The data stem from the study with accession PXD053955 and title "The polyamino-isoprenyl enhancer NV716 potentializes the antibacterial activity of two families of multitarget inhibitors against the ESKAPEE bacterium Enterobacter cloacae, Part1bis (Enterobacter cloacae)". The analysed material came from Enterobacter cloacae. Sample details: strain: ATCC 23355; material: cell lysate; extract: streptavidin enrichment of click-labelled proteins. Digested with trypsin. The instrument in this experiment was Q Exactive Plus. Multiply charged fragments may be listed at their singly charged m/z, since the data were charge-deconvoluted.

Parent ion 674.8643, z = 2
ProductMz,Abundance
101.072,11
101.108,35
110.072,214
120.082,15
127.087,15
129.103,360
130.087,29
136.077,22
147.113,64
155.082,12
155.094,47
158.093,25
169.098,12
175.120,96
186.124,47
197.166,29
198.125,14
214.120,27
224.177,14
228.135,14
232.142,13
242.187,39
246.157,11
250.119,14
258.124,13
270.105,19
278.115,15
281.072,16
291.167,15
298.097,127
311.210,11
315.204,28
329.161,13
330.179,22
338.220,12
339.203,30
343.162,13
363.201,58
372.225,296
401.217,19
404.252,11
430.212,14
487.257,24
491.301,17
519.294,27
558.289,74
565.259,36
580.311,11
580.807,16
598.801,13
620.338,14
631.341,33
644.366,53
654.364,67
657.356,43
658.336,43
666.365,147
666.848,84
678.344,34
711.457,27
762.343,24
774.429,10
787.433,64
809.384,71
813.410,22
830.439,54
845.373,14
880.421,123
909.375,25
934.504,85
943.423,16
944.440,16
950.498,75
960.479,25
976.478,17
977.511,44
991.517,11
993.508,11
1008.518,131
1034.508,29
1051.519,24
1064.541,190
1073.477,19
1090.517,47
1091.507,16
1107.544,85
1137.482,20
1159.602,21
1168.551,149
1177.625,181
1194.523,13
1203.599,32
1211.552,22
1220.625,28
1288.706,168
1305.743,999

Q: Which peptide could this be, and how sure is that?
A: KLNYTK(carb)ADGPAK
Confidence: 0.90

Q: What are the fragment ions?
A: 101.108 [a1], 129.103 [y1-H2O], 130.087 [y1-NH3], 136.077 [Y immonium], 147.113 [y1], 224.177 [b2-H2O], 242.187 [b2], 315.204 [y3], 338.220 [b3-H2O], 339.203 [b3-NH3], 372.225 [y4], 487.257 [y5], 491.301 [a4], 519.294 [b4], 558.289 [y6], 620.338 [b5], 813.410 [y8-NH3], 830.439 [y8], 960.479 [b8-NH3], 976.478 [y9-NH3], 977.511 [b8], 993.508 [y9], 1090.517 [y10-NH3], 1107.544 [y10], 1203.599 [y11-NH3], 1220.625 [y11]